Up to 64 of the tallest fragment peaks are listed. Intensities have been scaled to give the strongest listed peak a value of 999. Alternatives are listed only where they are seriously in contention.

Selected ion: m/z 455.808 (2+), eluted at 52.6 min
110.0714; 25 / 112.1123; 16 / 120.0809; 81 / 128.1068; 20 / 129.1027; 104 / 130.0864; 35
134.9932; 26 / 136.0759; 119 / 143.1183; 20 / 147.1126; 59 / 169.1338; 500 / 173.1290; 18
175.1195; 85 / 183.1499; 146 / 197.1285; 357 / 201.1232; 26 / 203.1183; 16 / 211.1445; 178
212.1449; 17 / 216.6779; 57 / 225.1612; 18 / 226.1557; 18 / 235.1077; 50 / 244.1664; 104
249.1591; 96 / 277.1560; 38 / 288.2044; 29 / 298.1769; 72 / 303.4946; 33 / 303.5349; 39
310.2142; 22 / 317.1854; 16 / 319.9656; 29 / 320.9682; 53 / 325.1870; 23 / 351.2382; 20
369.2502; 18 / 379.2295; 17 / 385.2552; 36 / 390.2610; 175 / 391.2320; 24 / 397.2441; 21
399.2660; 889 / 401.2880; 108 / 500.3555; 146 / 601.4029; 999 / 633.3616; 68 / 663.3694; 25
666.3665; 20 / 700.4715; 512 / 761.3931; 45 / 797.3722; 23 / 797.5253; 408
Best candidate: IPVTVLLR, probability 0.99
Mods: none
Elemental formula: C43H79N11O10
Backbone bonds with an ion: 7 of 7
Precursor neutral mass: 909.601 Da
Order not shown by the fragments: none
Fragment annotation: 175.1195 = y1, 288.2044 = y2, 401.2880 = y3, 500.3555 = y4, 601.4029 = y5, 700.4715 = y6, 797.5253 = y7, 399.2660 = y7++, 211.1445 = b2, 310.2142 = b3, 390.2610 = y7-H2O++, 183.1499 = a2, 169.1338 = internal PV-CO, 173.1290 = internal VT-CO, 197.1285 = internal PV, 201.1232 = internal VT, 298.1769 = internal PVT, 397.2441 = internal PVTV

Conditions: Species of origin: Cohnella sp. Proteins were cut into peptides with trypsin. Instrument used: Q Exactive HF. Fragmentation used: HCD.